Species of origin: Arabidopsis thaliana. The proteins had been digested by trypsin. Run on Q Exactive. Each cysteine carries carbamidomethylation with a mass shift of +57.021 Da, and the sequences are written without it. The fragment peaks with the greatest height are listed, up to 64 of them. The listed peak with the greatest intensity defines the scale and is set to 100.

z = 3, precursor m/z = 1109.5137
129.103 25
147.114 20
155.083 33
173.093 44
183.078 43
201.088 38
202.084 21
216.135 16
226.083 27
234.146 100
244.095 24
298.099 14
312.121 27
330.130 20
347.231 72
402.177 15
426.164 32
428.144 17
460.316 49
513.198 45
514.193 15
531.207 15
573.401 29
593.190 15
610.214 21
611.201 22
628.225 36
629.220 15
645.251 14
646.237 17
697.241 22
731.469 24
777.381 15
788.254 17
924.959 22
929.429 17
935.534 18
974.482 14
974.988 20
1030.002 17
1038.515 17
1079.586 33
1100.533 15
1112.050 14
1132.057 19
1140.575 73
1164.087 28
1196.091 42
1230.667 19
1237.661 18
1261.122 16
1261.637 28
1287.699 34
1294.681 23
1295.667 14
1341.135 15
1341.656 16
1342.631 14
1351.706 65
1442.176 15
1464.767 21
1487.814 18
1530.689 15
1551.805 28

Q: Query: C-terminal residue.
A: K, that is, lysine.

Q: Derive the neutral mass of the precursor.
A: Applying (m/z − 1.00728) × 3 yields 3325.519 Da.

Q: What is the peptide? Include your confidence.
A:
* EAENSDCLQGFQVCHSLGGGTGSGM(ox)GTLLISK (prob. 0.99)

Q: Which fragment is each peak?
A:
y(1)-H2O+	129.103
y(1)+	147.114
a(2)+	173.093
b(2)-H2O+	183.078
b(2)+	201.088
int. NS	202.084
y(2)-H2O+	216.135
int. EN-H2O	226.083
y(2)+	234.146
int. EN	244.095
int. CH	298.099
b(3)-H2O+	312.121
b(3)+	330.130
y(3)+	347.231
b(4)-H2O+	426.164
y(4)+	460.316
b(5)-H2O+	513.198
b(5)+	531.207
y(5)+	573.401
b(6)-H2O+	628.225
b(6)-NH3+	629.220
b(6)+	646.237
y(7)+	731.469
b(7)-H2O+	788.254
y(19)++	924.959
y(9)+	935.534
y(20)++	974.482
y(20)++ M+1	974.988
y(21)-NH3++	1030.002
y(21)++	1038.515
y(11)+	1079.586
y(22)++	1112.050
y(23)-NH3++	1132.057
y(23)++	1140.575
y(24)-NH3++	1196.091
y(14)-CH4SO+	1230.667
y(13)+	1237.661
y(25)++	1261.122
y(15)-CH4SO+	1287.699
y(14)+	1294.681
y(26)++	1341.135
y(15)+	1351.706
y(28)++	1442.176
y(16)+	1464.767
y(17)-CH4SO+	1487.814
y(17)+	1551.805

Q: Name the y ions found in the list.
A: y1, y2, y3, y4, y5, y7, y9, y11, y13, y14, y15, y16, y17, y19, y20, y21, y22, y23, y25, y26 and y28.

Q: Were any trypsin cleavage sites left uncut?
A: No, none.